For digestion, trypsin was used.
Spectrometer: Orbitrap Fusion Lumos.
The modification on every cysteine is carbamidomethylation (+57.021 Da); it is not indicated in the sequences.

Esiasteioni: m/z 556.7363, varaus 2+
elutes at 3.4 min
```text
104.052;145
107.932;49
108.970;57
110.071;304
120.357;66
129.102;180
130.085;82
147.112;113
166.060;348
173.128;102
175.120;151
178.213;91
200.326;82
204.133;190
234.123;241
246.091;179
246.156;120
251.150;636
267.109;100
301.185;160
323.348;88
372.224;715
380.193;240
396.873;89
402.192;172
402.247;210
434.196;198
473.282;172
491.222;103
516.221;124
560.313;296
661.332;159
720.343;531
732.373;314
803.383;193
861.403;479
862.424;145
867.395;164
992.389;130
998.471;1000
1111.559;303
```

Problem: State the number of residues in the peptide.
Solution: 10 amino acid residues.

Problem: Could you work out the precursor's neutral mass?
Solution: A neutral mass of 1111.458 Da follows from (m/z − 1.00728) × 2.

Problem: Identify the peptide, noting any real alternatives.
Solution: MNM[+15.9949]CSAGVAR
Estimated confidence: 99%
Next best: none

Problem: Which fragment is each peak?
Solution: y1 (175.120) | y2 (246.156) | y4 (402.247) | y5 (473.282) | y6 (560.313) | y7 (720.343) | y8 (867.395) | y8²⁺ (434.196) | y9²⁺ (491.222) | b2 (246.091) | y8-CH4SO (803.383) | y8-CH4SO²⁺ (402.192) | Imm-M (104.052)

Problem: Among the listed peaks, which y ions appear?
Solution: y1, y2, y4, y5, y6, y7, y8 and y9.

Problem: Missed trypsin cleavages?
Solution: No site was missed.